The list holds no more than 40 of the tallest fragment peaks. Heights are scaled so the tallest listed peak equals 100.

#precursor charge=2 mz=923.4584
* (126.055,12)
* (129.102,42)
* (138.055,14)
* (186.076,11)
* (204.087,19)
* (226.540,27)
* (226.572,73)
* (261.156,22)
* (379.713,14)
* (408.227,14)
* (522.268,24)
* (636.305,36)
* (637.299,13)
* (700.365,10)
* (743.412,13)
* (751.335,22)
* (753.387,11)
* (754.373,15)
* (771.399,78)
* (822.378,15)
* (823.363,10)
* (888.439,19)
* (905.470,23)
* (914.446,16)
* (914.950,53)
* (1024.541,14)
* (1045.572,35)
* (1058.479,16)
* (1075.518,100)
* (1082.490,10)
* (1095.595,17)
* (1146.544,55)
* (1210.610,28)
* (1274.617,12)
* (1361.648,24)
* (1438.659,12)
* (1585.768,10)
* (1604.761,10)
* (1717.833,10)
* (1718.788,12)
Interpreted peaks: 261.156 y2; 408.227 y3; 522.268 y4; 636.305 y5; 751.335 y6; 822.378 y7; 1075.518 y9; 1146.544 y10; 1274.617 y11; 1361.648 y12; 1717.833 y15; 700.365 b6; 771.399 b7; 1024.541 b9; 1095.595 b10; 1210.610 b11; 1585.768 b14; 129.102 y1-H2O; 1058.479 y9-NH3; 753.387 b7-H2O; 754.373 b7-NH3; 743.412 a7; 914.446 parent-H2O²⁺; 914.950 parent-NH3²⁺
Candidate: KLNESQAPK(fo)ADNNFNK
Confidence: 90%
Could also be: none
Chemical formula: C78H124N24O28; Error: +0.3 ppm; Bond coverage: 11 of 15; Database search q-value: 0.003; Protein match: Immunoglobulin G-binding protein A (spa, P38507); Protein positions: 145-160; Neutral mass: 1844.902 Da; Residues whose order the peaks leave open: L2-E4, P8-K9, N15-K16

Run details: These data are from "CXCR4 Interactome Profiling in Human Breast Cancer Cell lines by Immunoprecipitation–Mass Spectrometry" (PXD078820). The sample was sourced from Homo sapiens. The sample: material: breast cancer cells; treatment: IgG control immunoprecipitation. enzyme=trypsin. Tandem mass spectra were obtained on Q Exactive HF by means of HCD fragmentation.